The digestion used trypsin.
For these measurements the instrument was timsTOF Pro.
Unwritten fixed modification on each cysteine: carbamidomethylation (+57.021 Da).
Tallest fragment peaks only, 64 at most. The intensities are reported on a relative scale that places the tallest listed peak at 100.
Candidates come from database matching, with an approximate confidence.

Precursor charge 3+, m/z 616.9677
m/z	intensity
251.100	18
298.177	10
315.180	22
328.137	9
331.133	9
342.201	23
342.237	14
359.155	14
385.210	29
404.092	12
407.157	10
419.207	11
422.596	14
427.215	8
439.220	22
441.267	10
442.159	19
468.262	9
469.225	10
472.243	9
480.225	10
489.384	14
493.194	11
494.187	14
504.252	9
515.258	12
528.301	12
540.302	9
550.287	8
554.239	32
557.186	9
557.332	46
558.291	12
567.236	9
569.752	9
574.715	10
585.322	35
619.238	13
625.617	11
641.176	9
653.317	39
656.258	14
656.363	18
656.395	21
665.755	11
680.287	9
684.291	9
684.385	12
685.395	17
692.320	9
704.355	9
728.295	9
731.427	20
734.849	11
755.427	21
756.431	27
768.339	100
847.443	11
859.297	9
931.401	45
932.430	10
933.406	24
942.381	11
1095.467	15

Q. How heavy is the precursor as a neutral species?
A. M = (m/z − 1.00728) × 3 = 1847.881 Da.

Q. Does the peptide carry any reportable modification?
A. None.

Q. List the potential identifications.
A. DKDLLVAYYDVDYEK 99%

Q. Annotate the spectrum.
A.
342.201  DLL internal
359.155  b(3)
439.220  y(3)
441.267  DLLV internal
442.159  YYD internal
472.243  b(4)
493.194  YDVD internal
554.239  y(4)
557.332  a(5)
585.322  b(5)
653.317  y(5)
656.395  a(6)
684.385  b(6)
755.427  b(7)
768.339  y(6)
931.401  y(7)